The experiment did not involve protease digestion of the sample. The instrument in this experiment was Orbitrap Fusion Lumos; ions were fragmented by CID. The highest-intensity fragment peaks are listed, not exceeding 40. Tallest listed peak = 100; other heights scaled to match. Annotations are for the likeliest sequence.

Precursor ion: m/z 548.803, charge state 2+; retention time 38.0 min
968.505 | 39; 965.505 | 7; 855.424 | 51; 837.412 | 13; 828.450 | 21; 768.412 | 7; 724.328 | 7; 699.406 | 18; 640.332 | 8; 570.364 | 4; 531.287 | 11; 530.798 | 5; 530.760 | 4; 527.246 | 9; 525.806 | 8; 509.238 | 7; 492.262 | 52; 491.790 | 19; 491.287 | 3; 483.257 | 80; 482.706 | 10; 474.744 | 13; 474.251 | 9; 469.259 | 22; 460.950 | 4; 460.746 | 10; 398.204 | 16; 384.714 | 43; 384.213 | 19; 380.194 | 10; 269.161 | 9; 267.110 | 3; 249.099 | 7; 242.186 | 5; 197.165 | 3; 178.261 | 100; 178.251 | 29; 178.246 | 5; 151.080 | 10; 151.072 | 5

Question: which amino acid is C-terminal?
Leucine or isoleucine, L/I.

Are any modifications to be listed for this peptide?
No, none to report.

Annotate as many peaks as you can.
y2 +HL 269.161, y3 +E 398.204, y4 +E 527.246, y5 +L 640.332, y7 +SQ 855.424, y8 +L 968.505, b2 +KL 242.186, b5 +SQL 570.364, b6 +E 699.406, b7 +E 828.450, b8 +H 965.505, b8^2+ 483.257, y3-H2O 380.194, y4-H2O 509.238, y7-H2O 837.412, b8-H2O^2+ 474.251, b8-NH3^2+ 474.744, internal EH-H2O 249.099, internal EH 267.110

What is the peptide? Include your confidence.
* KLSQLEEHL (almost certain)